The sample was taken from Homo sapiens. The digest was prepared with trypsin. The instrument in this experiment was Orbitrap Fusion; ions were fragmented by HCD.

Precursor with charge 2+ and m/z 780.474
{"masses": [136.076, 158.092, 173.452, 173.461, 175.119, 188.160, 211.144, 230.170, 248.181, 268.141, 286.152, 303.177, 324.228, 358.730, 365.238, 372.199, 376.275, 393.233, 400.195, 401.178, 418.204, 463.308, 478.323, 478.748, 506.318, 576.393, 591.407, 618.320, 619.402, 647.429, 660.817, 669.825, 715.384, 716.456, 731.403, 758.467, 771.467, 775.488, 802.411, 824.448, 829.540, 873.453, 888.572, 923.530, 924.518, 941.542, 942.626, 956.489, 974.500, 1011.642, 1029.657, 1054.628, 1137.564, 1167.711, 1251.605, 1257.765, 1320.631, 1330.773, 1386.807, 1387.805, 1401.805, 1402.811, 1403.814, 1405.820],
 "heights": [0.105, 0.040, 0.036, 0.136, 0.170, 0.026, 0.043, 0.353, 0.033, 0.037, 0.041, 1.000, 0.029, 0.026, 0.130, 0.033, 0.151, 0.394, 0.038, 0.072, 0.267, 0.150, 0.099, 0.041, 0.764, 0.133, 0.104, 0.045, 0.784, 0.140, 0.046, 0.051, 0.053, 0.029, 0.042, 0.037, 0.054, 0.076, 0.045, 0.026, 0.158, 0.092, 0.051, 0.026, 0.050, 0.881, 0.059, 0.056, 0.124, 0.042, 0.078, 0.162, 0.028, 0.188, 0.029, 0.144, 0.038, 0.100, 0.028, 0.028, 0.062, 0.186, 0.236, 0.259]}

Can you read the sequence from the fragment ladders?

The neutral mass calculated from the precursor m/z 780.474 and charge 2+ is 1558.933 Da.

y series, C-terminal residue first, counted from water plus a proton (19.018):
y1 175.119: +156.101 = R
y? 303.177: +128.058 = tentatively Q, or A + G, order unknown
y? 418.204: +115.027 = perhaps D
y? 618.320: +200.116 = tentatively L/I + S, or T + V, order unknown
y? 731.403: +113.083 = L/I
y? 941.542: +210.139 = tentatively L/I + P, order unknown
y? 1054.628: +113.086 = L/I
y? 1167.711: +113.083 = L/I
Beyond the last y ion, up to the whole peptide (MH+): 392.23 = Y with the terminal +229.16

b series (read from the N-terminus; start 1.007, a proton):
b1 393.233: +392.226 = Y with the terminal +229.16
b2 506.318: +113.085 = L/I
b3 619.402: +113.084 = L/I
b4 716.456: +97.054 = P
b5 829.540: +113.084 = L/I
b6 942.626: +113.086 = L/I
b7 1029.657: +87.031 = S
b9 1257.765: +228.108 = tentatively D + L/I, or E + V, or M + P, order unknown
What is left from the last b ion to MH+ less water: 284.17 = tentatively Q + R, order unknown

From b 1029.657, y 418.204 and the neutral mass: 113.09 = L/I

Putting the steps together: [TMT6plex]-YLLPLLSL<115.027><128.058>R. This is not a full sequence. L = Leu or Ile.

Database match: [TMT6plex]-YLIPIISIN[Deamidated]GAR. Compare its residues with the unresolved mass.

The gap of 115.027 is N[Deamidated], calculated 115.027.
The gap of 128.058 is GA, calculated 128.059.
Its calculated mass is 1558.929 Da, and the precursor gives 1558.933.

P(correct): 99%
Peak assignments: 136.076 imm(Y); 158.092 y1-NH3; 175.119 y1; 211.144 int IP; 230.170 intact tag; 286.152 y3-NH3; 303.177 y3; 324.228 int LIP; 365.238 a1; 393.233 b1; 400.195 y4-H2O; 401.178 y4-NH3; 418.204 y4; 478.323 a2; 506.318 b2; 591.407 a3; 618.320 y6; 619.402 b3; 716.456 b4; 731.403 y7; 771.467 precursor-H2O^2; 829.540 b5; 923.530 y9-H2O; 924.518 y9-NH3; 941.542 y9; 942.626 b6; 1011.642 b7-H2O; 1029.657 b7; 1054.628 y10; 1167.711 y11; 1257.765 b9